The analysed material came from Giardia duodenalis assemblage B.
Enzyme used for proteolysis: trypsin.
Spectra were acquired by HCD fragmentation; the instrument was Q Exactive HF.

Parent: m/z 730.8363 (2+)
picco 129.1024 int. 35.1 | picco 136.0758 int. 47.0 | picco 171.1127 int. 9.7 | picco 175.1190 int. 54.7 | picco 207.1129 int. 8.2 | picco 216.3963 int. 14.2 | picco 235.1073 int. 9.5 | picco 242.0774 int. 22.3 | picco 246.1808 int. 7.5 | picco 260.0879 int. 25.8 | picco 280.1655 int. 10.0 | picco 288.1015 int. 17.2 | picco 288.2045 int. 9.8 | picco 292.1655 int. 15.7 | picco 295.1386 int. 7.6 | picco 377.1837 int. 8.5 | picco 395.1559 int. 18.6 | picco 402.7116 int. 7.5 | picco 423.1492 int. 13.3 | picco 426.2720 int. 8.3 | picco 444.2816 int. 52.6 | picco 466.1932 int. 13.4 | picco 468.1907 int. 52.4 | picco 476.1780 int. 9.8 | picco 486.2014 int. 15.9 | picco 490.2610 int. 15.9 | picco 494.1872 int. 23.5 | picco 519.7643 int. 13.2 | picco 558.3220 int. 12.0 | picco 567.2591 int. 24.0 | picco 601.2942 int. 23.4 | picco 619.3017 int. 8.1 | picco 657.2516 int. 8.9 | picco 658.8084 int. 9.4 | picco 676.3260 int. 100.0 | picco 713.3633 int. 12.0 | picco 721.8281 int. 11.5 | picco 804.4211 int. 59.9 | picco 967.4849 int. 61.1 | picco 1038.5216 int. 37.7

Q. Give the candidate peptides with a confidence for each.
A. GSDYAYKGELSDR - 0.99

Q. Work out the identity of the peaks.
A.
136.08,Y immonium
175.12,y1
207.11,internal YA-CO
235.11,internal YA
242.08,b3-H2O
260.09,b3
292.17,internal YK
395.16,a4
402.71,y7(2+)
423.15,b4
466.19,a5
476.18,b5-H2O
490.26,y4
494.19,b5
519.76,y9(2+)
601.29,y10(2+)
619.30,y5
657.25,b6
658.81,y11(2+)
676.33,y6
721.83,parent-H2O(2+)
804.42,y7
967.48,y8
1038.52,y9

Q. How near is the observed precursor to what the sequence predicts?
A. The theoretical value, m/z 730.8362, yields a relative error of +0.1 ppm.

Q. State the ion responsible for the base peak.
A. mz=676.3260; ion=y6; description=the last 6 residues (GELSDR), charge 1+